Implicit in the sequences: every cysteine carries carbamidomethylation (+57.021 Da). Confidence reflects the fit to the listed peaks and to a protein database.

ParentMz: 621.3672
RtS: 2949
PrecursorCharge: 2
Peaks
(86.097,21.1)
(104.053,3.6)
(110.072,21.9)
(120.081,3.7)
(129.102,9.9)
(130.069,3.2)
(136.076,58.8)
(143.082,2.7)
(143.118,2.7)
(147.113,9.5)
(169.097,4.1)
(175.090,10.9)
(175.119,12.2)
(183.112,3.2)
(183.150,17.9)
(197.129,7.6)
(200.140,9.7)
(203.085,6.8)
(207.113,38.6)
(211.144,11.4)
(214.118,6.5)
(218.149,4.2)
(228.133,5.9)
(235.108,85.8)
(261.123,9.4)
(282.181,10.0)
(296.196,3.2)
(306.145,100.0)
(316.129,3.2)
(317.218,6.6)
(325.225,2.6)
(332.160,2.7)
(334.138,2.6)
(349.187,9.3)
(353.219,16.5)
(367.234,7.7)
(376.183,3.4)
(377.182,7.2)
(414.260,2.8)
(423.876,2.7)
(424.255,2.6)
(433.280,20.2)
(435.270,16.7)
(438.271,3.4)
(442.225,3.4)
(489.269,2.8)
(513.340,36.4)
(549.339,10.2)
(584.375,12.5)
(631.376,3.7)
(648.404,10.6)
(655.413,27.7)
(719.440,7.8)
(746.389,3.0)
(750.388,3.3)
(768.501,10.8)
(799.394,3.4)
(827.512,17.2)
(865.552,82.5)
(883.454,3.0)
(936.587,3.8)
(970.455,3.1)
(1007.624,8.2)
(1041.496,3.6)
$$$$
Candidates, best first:
#1 YAAAPLAAPVVAK: 0.99
Modified residues: none; Chemical formula: C59H96N14O15; Theoretical neutral mass: 1240.7180 Da; Error: +1.5 ppm; Cleavages seen: 10 of 12; Residues the ladder does not order: Y1-A2, P9-V10
Annotated peaks: 86.097 -> immonium L/I; 129.102 -> y_1-H2O+; 136.076 -> immonium Y; 143.082 -> internal-AA; 147.113 -> y_1+; 169.097 -> internal-AP; 183.150 -> internal-PL-CO; 197.129 -> internal-PV; 200.140 -> y_2-H2O+; 207.113 -> a_2+; 211.144 -> internal-PL; 214.118 -> internal-AAA; 218.149 -> y_2+; 235.108 -> b_2+; 282.181 -> internal-APL; 296.196 -> internal-PVV; 306.145 -> b_3+; 317.218 -> y_3+; 349.187 -> a_4+; 353.219 -> internal-AAPL; 367.234 -> internal-APVV; 377.182 -> b_4+; 433.280 -> y_9++; 513.340 -> y_5+; 549.339 -> internal-PLAAPV; 584.375 -> y_6+; 655.413 -> y_7+; 768.501 -> y_8+; 865.552 -> y_9+; 936.587 -> y_10+; 1007.624 -> y_11+

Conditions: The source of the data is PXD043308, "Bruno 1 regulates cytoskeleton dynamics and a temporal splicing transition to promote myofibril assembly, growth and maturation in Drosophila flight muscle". Source species: Drosophila melanogaster. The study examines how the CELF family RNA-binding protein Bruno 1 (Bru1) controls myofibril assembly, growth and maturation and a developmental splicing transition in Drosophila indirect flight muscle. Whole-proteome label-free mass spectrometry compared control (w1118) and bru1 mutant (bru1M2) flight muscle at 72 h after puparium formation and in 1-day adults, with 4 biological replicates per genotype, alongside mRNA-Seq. Recorded for this sample: material: flight muscle. Proteolysis was carried out with trypsin. Peptides were fragmented with HCD and the spectra were recorded on Q Exactive HF.